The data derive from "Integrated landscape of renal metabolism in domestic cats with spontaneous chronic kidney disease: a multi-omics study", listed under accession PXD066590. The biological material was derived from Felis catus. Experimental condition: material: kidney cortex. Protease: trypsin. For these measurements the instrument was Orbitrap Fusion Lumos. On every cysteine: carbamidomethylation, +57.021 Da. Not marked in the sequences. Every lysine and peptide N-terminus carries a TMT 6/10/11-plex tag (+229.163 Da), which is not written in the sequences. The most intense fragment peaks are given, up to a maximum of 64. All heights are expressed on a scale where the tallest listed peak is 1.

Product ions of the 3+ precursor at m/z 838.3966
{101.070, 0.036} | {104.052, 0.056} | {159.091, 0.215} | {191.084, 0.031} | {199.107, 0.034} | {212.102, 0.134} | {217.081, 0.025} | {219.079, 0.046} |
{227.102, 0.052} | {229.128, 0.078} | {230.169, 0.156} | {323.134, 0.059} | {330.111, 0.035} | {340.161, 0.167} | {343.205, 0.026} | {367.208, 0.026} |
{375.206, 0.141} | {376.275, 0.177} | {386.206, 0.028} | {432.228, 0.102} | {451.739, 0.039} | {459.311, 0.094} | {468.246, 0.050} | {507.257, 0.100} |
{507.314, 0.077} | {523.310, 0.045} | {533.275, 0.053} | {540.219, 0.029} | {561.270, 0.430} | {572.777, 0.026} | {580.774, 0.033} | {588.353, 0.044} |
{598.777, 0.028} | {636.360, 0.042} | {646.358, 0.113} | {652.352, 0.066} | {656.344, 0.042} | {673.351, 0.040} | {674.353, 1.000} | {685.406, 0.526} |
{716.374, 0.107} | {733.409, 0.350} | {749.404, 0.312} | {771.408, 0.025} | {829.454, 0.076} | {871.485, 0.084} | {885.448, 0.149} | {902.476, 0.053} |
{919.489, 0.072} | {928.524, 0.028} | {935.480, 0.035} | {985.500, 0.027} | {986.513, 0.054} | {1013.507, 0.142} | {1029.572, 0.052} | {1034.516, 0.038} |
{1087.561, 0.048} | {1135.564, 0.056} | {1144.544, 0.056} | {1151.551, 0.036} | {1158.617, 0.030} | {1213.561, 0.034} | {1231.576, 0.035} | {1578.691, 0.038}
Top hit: SDELPNQMSM(+15.99)TDWPEMK (75%); else SDELPNQMSMTDWPEM(+15.99)K (25%)
From protein: Alpha-methylacyl-CoA racemase (SLC45A2, A0ABI7Y157); Neutral mass: 2512.168 Da
Peak annotations, taking the likeliest candidate: 101.07 imm. Q; 104.05 imm. M; 159.09 imm. W; 191.08 int MS-CO; 199.11 int PE-CO; 212.10 int PN; 217.08 int TD; 219.08 int MS; 227.10 int PE; 230.17 cleaved tag; 340.16 int PNQ; 367.21 y4^2; 376.28 y1; 432.23 b2; 451.74 y5-NH3^2; 507.31 y2; 533.28 a3; 561.27 b3; 636.36 y3; 646.36 a4; 656.34 b4-H2O; 674.35 b4; 733.41 y4; 771.41 b5; 885.45 b6; 919.49 y5; 1013.51 b7; 1034.52 y6; 1135.56 y7; 1144.54 b8; 1213.56 b9-H2O; 1231.58 b9